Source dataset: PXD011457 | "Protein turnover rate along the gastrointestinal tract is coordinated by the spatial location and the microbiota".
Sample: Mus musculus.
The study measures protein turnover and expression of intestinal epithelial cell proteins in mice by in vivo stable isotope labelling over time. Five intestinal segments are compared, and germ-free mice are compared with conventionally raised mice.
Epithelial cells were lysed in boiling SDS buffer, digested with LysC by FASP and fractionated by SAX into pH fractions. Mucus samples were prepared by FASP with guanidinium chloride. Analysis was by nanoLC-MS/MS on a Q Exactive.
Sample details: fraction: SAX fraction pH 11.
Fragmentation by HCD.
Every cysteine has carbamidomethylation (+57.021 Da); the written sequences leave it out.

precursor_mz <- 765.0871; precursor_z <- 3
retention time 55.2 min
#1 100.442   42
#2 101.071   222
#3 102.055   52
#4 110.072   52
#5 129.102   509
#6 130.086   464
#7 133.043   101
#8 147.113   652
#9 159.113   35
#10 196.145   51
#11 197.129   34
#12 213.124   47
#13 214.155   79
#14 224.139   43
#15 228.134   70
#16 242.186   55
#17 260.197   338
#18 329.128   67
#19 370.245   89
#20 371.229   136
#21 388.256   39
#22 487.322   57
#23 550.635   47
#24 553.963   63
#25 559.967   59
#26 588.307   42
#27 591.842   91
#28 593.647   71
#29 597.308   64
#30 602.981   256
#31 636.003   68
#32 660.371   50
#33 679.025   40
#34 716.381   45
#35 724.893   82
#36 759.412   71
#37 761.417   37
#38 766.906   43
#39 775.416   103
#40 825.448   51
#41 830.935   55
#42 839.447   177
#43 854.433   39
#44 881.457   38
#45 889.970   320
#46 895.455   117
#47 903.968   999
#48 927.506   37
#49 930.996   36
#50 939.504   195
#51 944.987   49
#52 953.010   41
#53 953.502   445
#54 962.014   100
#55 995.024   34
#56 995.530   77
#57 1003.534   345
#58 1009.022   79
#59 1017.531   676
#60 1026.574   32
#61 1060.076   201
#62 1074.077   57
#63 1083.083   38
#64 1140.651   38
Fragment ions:
y1 147.113
y2 260.197
y3 388.256
y4 487.322
b8 927.506
b9 1026.574
b10(2+) 591.842
b11(2+) 660.371
b12(2+) 724.893
b13(2+) 775.416
b14(2+) 839.447
b15(2+) 903.968
b16(2+) 953.502
b17(2+) 1017.531
b18(2+) 1074.077
y1-H2O 129.102
y1-NH3 130.086
y2-H2O 242.186
y3-H2O 370.245
y3-NH3 371.229
b3-H2O 329.128
b12-NH3(2+) 716.381
b13-NH3(2+) 766.906
b14-NH3(2+) 830.935
b15-NH3(2+) 895.455
b16-NH3(2+) 944.987
b17-NH3(2+) 1009.022
a2 159.113
prec-NH3(3+) 759.412
int VQ 228.134
Q immonium 101.071
E immonium 102.055
H immonium 110.072
C(cam) immonium 133.043
Call: VSCPRTLIVRHETQEVQIK
Confidence in the match: 0.99
Next best: none
Elemental formula: C98H169N31O30S
Precursor error: +1.0 ppm
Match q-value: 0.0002
Neutral mass: 2292.239 Da
Stretches of unproven order: V1-I8